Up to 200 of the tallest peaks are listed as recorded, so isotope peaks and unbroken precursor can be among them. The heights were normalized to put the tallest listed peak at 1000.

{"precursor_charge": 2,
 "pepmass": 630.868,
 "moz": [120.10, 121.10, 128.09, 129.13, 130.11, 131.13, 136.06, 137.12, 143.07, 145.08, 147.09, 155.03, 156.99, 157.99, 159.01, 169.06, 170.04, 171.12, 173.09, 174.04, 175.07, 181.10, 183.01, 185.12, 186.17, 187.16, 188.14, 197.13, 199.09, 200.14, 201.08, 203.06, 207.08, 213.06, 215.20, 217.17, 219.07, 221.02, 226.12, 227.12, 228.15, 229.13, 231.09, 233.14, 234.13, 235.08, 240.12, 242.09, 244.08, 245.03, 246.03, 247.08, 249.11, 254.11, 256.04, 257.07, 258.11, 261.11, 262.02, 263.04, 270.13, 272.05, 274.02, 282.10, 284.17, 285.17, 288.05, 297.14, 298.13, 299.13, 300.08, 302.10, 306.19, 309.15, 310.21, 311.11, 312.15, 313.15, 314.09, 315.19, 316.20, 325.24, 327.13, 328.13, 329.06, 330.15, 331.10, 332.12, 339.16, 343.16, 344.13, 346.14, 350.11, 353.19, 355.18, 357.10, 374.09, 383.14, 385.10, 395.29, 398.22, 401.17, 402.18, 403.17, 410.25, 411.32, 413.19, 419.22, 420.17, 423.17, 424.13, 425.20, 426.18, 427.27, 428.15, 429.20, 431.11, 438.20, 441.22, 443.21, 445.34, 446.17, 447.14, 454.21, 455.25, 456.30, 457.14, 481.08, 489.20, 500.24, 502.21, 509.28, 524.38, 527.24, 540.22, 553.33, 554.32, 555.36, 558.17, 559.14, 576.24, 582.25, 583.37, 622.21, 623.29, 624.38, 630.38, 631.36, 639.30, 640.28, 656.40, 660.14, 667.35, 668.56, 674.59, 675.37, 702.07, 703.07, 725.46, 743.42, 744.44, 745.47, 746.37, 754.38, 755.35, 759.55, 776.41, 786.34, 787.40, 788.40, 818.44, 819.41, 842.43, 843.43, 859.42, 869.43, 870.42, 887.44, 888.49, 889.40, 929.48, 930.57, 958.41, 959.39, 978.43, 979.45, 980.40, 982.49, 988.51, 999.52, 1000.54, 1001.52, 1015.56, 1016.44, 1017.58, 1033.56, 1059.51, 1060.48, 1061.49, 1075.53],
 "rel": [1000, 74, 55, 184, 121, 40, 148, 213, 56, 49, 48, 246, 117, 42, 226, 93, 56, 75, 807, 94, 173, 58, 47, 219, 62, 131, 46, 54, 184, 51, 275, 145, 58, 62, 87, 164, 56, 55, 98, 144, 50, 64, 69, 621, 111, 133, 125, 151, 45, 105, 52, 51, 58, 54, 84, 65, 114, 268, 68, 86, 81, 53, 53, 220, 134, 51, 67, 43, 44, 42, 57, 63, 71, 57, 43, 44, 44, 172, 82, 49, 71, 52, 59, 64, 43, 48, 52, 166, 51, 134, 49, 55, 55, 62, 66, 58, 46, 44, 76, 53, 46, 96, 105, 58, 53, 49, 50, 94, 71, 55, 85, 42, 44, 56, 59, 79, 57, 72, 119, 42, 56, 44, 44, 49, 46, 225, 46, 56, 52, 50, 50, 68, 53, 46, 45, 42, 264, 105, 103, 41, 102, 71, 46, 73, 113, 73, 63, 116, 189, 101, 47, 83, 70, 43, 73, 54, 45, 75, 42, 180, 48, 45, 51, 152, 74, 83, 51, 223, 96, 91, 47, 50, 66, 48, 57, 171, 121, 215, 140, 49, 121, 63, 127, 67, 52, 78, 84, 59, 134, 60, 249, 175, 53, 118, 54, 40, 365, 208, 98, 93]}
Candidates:
1. FLASVSTVLTSK[Label:13C(6)15N(2)] [99%]
Formula: C51[13C]6H97N11[15N]2O18
Monoisotopic mass: 1259.7217 Da
Bond coverage: 10 of 11
Protein: Hemoglobin subunit alpha (HBA1, P69905)
Location: 129-140
Neutral mass: 1259.721 Da
Peak annotations:
- 137.12: y1-H2O
- 155.03: y1
- 233.14: a2
- 242.09: y2
- 261.11: b2
- 332.12: b3
- 343.16: y3
- 401.17: b4-H2O
- 419.22: b4
- 438.20: y4-H2O
- 456.30: y4
- 457.14: y4 13C
- 500.24: b5-H2O
- 555.36: y5
- 639.30: y6-NH3
- 640.28: y6-NH3 13C
- 656.40: y6
- 743.42: y7
- 744.44: y7 13C
- 842.43: y8
- 929.48: y9
- 930.57: y9 13C
- 982.49: y10-H2O
- 1000.54: y10

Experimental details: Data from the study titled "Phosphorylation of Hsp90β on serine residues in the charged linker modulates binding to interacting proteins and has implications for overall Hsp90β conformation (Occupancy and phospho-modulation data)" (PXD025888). Derived from Homo sapiens. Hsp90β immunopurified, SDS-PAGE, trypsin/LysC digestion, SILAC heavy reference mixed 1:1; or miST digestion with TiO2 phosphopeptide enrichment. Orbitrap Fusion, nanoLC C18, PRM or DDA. Instrument used: Orbitrap Fusion. Fragment masses are of low resolution, good to about 0.5 m/z.